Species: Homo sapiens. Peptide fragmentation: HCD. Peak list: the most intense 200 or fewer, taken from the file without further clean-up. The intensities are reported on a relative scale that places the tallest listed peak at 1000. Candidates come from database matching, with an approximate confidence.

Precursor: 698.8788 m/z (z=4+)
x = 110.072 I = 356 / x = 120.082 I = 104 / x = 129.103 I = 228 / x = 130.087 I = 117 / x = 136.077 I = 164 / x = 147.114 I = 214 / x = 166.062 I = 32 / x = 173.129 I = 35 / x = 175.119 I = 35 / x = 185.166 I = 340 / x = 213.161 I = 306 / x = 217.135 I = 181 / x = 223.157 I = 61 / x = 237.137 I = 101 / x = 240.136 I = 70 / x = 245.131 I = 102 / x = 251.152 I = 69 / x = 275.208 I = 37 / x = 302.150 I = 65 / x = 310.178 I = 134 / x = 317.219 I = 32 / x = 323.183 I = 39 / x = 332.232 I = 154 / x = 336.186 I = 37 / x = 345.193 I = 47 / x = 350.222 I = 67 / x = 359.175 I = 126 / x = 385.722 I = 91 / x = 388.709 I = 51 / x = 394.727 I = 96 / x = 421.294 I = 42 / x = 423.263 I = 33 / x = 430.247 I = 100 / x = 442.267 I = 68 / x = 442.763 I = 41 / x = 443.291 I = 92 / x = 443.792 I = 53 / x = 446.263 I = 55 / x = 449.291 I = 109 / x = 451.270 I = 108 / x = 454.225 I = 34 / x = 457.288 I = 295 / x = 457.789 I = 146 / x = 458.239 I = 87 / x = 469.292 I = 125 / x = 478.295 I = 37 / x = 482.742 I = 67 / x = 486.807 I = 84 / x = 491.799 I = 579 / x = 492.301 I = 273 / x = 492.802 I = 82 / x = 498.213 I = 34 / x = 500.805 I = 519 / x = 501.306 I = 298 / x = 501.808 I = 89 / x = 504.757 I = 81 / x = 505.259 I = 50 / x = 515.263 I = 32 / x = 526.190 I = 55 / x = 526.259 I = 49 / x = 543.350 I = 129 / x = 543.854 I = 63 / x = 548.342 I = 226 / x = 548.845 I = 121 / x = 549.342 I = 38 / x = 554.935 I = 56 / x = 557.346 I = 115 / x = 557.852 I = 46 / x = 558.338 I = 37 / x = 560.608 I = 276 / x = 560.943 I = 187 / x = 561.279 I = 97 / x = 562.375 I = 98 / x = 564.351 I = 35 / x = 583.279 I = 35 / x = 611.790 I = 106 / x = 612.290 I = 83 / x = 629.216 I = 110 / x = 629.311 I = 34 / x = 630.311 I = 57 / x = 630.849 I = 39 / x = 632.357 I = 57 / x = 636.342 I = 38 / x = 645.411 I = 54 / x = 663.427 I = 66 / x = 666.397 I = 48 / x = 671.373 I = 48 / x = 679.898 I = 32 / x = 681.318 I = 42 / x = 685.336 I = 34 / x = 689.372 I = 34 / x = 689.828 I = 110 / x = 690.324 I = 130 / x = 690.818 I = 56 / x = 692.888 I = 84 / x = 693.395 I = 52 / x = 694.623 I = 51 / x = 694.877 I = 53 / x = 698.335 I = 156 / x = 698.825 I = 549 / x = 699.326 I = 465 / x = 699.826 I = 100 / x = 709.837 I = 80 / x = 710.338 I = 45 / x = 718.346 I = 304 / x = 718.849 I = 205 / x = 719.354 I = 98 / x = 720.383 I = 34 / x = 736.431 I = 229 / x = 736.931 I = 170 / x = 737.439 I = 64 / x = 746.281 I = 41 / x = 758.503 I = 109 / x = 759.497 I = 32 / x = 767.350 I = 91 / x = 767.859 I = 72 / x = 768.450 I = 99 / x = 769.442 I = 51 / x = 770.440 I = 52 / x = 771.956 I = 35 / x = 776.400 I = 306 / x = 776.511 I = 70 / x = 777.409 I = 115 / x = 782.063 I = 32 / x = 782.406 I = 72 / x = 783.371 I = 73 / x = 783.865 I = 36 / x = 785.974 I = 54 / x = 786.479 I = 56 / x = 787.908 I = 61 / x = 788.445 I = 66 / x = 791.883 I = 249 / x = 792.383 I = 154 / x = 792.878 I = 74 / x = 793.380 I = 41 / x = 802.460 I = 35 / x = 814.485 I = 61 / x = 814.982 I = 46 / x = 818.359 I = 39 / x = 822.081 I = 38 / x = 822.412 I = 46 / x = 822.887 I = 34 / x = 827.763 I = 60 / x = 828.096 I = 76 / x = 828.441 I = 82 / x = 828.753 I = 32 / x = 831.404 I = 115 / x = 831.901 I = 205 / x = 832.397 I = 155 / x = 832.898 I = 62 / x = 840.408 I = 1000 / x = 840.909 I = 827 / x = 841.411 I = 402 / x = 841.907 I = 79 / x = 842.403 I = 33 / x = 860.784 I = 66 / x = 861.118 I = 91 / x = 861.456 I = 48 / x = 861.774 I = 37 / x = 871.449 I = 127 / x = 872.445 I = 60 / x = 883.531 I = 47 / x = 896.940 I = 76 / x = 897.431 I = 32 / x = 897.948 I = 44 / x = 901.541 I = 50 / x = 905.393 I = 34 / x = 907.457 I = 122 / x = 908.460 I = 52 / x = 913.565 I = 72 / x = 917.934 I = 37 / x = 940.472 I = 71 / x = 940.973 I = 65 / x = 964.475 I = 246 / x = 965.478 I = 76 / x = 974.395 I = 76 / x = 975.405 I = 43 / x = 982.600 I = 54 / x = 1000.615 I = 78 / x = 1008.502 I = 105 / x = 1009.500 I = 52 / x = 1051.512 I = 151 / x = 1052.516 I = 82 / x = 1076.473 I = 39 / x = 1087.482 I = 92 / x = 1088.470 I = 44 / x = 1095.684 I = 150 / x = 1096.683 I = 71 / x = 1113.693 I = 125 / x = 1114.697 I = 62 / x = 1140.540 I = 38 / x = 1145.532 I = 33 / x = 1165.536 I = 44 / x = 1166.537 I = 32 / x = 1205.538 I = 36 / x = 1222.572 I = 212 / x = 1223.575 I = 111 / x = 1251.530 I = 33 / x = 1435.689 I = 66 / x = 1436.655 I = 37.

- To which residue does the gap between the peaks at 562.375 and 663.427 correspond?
  The two peaks differ by 101.052; this matches threonine (T), residue mass 101.048.

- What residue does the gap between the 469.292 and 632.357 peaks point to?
  The gap comes to 163.065. The residue that fits is tyrosine (Y), residue mass 163.063.

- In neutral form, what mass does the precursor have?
  Applying (m/z − 1.00728) × 4 yields 2791.486 Da.

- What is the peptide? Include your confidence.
  VIVHITLHSLPFGGVGNSGMGSYHGKK
Confidence: very high, 99%

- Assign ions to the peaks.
  m/z 110.07: Imm-H
m/z 120.08: Imm-F
m/z 129.10: y1-18
m/z 130.09: y1-17
m/z 136.08: Imm-Y
m/z 147.11: y1
m/z 185.17: a2
m/z 213.16: b2
m/z 217.14: internal PF-28
m/z 223.16: internal HI-28
m/z 237.14: internal VH
m/z 245.13: internal PF
m/z 251.15: internal HI
m/z 275.21: y2
m/z 302.15: internal PFG
m/z 323.18: internal HGK
m/z 332.23: y3
m/z 350.22: internal IVH
m/z 359.18: internal PFGG
m/z 388.71: y7(2+)
m/z 421.29: a4
m/z 449.29: b4
m/z 451.27: internal VHIT
m/z 454.23: y8(2+)
m/z 457.29: b8(2+)
m/z 457.79: b8(2+) iso1
m/z 469.29: y4
m/z 482.74: y9(2+)
m/z 491.80: b9-18(2+)
m/z 492.30: b9-18(2+) iso1
m/z 492.80: b9-18(2+) iso2
m/z 500.81: b9(2+)
m/z 501.31: b9(2+) iso1
m/z 501.81: b9(2+) iso2
m/z 515.26: internal PFGGVG
m/z 526.26: y10(2+)
m/z 548.34: b10-18(2+)
m/z 548.85: b10-18(2+) iso1
m/z 549.34: b10-18(2+) iso2
m/z 557.35: b10(2+)
m/z 557.85: b10(2+) iso1
m/z 560.61: y17(3+)
m/z 560.94: y17(3+) iso1
m/z 561.28: y17(3+) iso2
m/z 562.38: b5
m/z 583.28: y11(2+)
m/z 611.79: y12(2+)
m/z 612.29: y12(2+) iso1
m/z 632.36: y5
m/z 645.41: b6-18
m/z 663.43: b6
m/z 681.32: y14-17(2+)
m/z 694.62: p-17(4+)
m/z 694.88: p-17(4+) iso1
m/z 709.84: y15-17(2+)
m/z 710.34: y15-17(2+) iso1
m/z 718.35: y15(2+)
m/z 718.85: y15(2+) iso1
m/z 719.35: y15(2+) iso2
m/z 736.43: b14(2+)
m/z 736.93: b14(2+) iso1
m/z 737.44: b14(2+) iso2
m/z 758.50: b7-18
m/z 776.51: b7
m/z 783.37: y16-17(2+)
m/z 791.88: y16(2+)
m/z 792.38: y16(2+) iso1
m/z 792.88: y16(2+) iso2
m/z 793.38: y16(2+) iso3
m/z 827.76: y24(3+)
m/z 828.10: y24(3+) iso1
m/z 831.40: y17-18(2+)
m/z 831.90: y17-17(2+)
m/z 832.40: y17-17(2+) iso1
m/z 832.90: y17-17(2+) iso2
m/z 840.41: y17(2+)
m/z 840.91: y17(2+) iso1
m/z 841.41: y17(2+) iso2
m/z 841.91: y17(2+) iso3
m/z 860.78: y25(3+)
m/z 861.12: y25(3+) iso1
m/z 861.46: y25(3+) iso2
m/z 907.46: y8
m/z 908.46: y8 iso1
m/z 913.57: b8
m/z 940.47: y19(2+)
m/z 940.97: y19(2+) iso1
m/z 964.48: y9
m/z 965.48: y9 iso1
m/z 982.60: b9-18
m/z 1051.51: y10
m/z 1052.52: y10 iso1
m/z 1095.68: b10-18
m/z 1096.68: b10-18 iso1
m/z 1113.69: b10
m/z 1114.70: b10 iso1
m/z 1205.54: y12-17
m/z 1222.57: y12
m/z 1223.58: y12 iso1
m/z 1435.69: y15

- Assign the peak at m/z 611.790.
  The signal at m/z 611.790 corresponds to y12(2+), namely the last 12 residues (GNSGMGSYHGKK), charge 2+.

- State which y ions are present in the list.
  y1, y2, y3, y4, y5, y7, y8, y9, y10, y11, y12, y15, y16, y17, y19, y24 and y25.